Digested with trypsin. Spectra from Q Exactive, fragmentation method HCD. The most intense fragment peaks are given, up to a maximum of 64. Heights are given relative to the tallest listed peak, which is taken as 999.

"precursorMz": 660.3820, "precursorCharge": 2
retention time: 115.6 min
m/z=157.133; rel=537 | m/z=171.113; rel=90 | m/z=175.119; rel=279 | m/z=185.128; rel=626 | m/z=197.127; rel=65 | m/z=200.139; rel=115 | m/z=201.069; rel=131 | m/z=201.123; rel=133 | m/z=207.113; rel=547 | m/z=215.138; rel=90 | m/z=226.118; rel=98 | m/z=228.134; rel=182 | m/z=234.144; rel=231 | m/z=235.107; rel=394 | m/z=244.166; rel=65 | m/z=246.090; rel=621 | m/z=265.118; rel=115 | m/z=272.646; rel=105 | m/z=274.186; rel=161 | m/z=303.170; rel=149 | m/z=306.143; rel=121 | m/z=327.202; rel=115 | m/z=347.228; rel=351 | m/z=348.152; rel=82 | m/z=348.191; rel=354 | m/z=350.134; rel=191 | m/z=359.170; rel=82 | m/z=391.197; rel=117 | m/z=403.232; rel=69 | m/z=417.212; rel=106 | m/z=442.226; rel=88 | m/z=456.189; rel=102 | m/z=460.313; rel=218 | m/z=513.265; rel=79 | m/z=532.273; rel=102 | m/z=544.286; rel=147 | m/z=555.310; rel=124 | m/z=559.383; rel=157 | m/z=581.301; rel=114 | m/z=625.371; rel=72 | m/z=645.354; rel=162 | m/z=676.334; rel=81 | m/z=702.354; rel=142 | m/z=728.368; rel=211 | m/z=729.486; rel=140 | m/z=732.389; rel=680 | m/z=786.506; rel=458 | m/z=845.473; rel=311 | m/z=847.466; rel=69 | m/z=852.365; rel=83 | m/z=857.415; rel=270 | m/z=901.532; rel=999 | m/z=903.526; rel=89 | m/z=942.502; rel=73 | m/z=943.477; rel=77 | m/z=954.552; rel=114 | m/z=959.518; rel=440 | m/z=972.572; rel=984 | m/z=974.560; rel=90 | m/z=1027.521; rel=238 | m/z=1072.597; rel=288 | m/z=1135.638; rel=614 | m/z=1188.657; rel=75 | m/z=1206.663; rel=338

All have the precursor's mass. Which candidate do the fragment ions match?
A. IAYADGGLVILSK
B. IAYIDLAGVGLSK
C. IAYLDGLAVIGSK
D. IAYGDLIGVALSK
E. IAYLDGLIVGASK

Option A, IAYADGGLVILSK.

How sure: 99%
Peak identities: [(901.532, "y9"), (972.572, "y10"), (185.128, "b2"), (1135.638, "y11"), (207.113, "internal-AY-CO"), (157.133, "a2"), (786.506, "y8"), (235.107, "internal-AY"), (348.191, "b3"), (347.228, "y3"), (1206.663, "y12"), (234.144, "y2"), (460.313, "y4"), (350.134, "internal-YAD"), (228.134, "internal-GGL"), (559.383, "y5"), (729.486, "y7"), (201.123, "internal-LS"), (306.143, "internal-AYA"), (327.202, "internal-GGLV"), (954.552, "y10-H2O"), (171.113, "internal-GL"), (1188.657, "y12-H2O")]